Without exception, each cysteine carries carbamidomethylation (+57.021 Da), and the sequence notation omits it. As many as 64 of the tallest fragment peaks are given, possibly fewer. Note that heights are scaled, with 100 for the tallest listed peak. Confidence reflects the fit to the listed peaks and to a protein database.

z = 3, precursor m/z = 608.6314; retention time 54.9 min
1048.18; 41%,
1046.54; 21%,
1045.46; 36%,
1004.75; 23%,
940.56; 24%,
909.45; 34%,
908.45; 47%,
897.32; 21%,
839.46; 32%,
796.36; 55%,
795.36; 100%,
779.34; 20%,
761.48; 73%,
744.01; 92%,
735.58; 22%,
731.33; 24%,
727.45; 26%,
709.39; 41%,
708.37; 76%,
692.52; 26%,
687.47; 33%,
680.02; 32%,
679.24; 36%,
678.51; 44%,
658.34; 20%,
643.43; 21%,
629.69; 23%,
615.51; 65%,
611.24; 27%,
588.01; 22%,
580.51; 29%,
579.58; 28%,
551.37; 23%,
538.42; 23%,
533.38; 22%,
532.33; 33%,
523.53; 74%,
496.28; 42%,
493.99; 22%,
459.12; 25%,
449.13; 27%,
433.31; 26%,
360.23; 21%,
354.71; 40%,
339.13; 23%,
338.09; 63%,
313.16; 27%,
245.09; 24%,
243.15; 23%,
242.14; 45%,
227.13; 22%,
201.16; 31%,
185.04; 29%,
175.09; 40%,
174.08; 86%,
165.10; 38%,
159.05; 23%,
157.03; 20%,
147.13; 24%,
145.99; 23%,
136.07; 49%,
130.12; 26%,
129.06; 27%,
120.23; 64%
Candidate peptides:
1. FW(+3.99)LQAEHLSPDASYR (0.90)
Explained intensity: 42%; Bond coverage: 9 of 14; From protein: Myomesin-2 (MYOM2, P54296); Species: Homo sapiens; Observed mass: 1822.872 Da
Interpreted peaks:
m/z 136.07: imm Y
m/z 157.03: y1-H2O
m/z 175.09: y1
m/z 338.09: b2 or y2
m/z 354.71: y6++
m/z 433.31: b3-H2O
m/z 496.28: y4
m/z 523.53: y9++
m/z 588.01: y10++
m/z 611.24: y5
m/z 687.47: y12++
m/z 708.37: y6
m/z 709.39: y6 13C
m/z 744.01: y13++ or b13++
m/z 779.34: b6
m/z 795.36: y7
m/z 796.36: y7 13C
m/z 908.45: y8
m/z 909.45: y8 13C
m/z 1045.46: y9
m/z 1046.54: y9 13C

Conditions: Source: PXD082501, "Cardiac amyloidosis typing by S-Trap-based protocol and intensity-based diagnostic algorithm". Sampled organism(s): Homo sapiens. Conditions of this sample: material: endomyocardial biopsy, amyloid-rich microdissected area; clinical group: cardiac amyloidosis; extract: S-Trap tryptic digest. The digest was prepared with trypsin. Instrument: Orbitrap Fusion (fragmentation by HCD). Fragment m/z values are accurate only to about 0.5.